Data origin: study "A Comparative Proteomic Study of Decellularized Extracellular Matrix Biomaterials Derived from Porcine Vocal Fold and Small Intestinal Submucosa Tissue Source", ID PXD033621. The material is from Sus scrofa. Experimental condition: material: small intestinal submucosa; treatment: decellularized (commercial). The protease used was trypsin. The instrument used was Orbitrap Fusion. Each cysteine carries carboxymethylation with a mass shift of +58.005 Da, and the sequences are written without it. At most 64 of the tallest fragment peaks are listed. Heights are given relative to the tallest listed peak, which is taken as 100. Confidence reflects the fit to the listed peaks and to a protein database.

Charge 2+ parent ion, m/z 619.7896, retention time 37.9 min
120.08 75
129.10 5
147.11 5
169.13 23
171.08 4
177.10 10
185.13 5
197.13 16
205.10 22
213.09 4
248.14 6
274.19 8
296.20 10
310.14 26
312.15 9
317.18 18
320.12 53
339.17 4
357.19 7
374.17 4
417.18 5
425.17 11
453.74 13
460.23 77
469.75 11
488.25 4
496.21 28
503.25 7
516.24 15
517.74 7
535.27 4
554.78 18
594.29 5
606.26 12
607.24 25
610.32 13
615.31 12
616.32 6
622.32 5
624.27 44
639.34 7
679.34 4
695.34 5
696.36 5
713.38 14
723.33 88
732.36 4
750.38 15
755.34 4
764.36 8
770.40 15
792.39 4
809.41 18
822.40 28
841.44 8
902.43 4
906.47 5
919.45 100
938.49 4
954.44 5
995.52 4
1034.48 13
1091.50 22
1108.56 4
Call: FGDPVVQADM(diox)K (90%)
Chemical formula: C53H83N13O19S
Backbone bonds with an ion: 10 of 10
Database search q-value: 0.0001
Observed mass: 1237.565 Da
Order not shown by the fragments: none
Peaks accounted for:
120.08 75 imm F
129.10 5 y1-H2O
147.11 5 y1
169.13 23 int PV-CO
171.08 4 ?
177.10 10 a2
185.13 5 ?
197.13 16 int PV
205.10 22 b2
213.09 4 int DP
248.14 6 ?
274.19 8 ?
296.20 10 int PVV
310.14 26 y2
312.15 9 int DPV
317.18 18 ?
320.12 53 b3
339.17 4 ?
357.19 7 ?
374.17 4 ?
417.18 5 b4
425.17 11 y3
453.74 13 ?
460.23 77 y8(2+)
469.75 11 ?
488.25 4 a5
496.21 28 y4
503.25 7 ?
516.24 15 b5
517.74 7 y9(2+)
535.27 4 ?
554.78 18 ?
594.29 5 ?
606.26 12 y5-H2O
607.24 25 y5-NH3
610.32 13 int PVVQAD
615.31 12 b6
616.32 6 ?
622.32 5 ?
624.27 44 y5
639.34 7 ?
679.34 4 ?
695.34 5 ?
696.36 5 ?
713.38 14 ?
723.33 88 y6
732.36 4 ?
750.38 15 ?
755.34 4 ?
764.36 8 ?
770.40 15 ?
792.39 4 ?
809.41 18 ?
822.40 28 y7
841.44 8 ?
902.43 4 y8-NH3
906.47 5 ?
919.45 100 y8
938.49 4 ?
954.44 5 ?
995.52 4 ?
1034.48 13 y9
1091.50 22 y10
1108.56 4 ?